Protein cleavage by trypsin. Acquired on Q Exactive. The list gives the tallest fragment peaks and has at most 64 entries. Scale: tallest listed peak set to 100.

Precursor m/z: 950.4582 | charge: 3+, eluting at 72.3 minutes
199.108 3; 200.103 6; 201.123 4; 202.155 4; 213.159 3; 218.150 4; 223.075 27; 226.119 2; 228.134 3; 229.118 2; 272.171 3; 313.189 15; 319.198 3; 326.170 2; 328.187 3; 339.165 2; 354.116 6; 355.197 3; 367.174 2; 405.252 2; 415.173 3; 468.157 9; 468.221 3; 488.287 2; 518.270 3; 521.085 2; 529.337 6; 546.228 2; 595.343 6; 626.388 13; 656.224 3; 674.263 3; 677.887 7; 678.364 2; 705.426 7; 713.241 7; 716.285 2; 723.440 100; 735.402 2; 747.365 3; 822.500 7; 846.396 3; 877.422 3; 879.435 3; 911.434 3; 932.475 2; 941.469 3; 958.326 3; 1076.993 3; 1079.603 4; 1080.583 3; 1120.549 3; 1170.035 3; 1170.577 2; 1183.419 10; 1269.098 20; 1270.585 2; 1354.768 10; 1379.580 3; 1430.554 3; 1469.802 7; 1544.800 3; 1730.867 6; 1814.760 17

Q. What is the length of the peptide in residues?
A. The peptide has 24 residues.

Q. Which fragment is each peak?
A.
218.150: y2
319.198: y3
529.337: y5
626.388: y6
723.440: y7
822.500: y8
1079.603: y10
1354.768: y12
677.887: y12²⁺
1469.802: y13
735.402: y13²⁺
932.475: y16²⁺
1076.993: y18²⁺
1170.035: y19²⁺
1269.098: y21²⁺
846.396: y21³⁺
313.189: b3
201.123: y2-NH3
705.426: y7-H2O
595.343: y11-H2O²⁺
199.108: int PT
200.103: int AQ
226.119: int QP
228.134: int QV
405.252: int PPPL
674.263: int PTWC(+57.02)E

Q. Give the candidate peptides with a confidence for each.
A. LAQPTWC(+57.02)EC(+57.02)YAN(+0.98)FKEQVPPPLTAK, probability 99%